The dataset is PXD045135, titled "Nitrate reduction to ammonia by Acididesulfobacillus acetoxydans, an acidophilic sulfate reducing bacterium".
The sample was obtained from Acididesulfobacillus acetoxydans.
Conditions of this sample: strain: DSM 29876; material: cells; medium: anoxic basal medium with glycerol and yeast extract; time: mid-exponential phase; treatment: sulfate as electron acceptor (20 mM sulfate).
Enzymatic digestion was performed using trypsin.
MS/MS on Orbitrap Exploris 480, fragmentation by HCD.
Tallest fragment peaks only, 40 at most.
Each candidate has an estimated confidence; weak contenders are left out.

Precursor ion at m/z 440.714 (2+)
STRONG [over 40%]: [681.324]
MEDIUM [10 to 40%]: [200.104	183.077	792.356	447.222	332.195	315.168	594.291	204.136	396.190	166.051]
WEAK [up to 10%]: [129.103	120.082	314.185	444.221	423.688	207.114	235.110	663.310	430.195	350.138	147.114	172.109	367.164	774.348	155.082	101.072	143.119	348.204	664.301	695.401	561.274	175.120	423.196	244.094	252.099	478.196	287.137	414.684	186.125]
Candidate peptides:
  AQSFDQGK	0.99
Theoretical neutral mass: 879.4086 Da
Bond coverage: 6 of 7
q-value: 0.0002
Source protein: RNAP delta factor (DEACI_0385, A0A8S0W1R3)
Stretches of unproven order: A1-Q2
Peak identities:
147.114: y1
204.136: y2
332.195: y3
447.222: y4
594.291: y5
681.324: y6
200.104: b2
287.137: b3
129.103: y1-H2O
186.125: y2-H2O
314.185: y3-H2O
315.168: y3-NH3
430.195: y4-NH3
663.310: y6-H2O
664.301: y6-NH3
792.356: y7-NH3
396.190: y7-H2O^2+
183.077: b2-NH3
172.109: a2
207.114: internal SF-CO
235.110: internal SF
244.094: internal DQ
350.138: internal SFD
478.196: internal QSFD
101.072: immonium Q
120.082: immonium F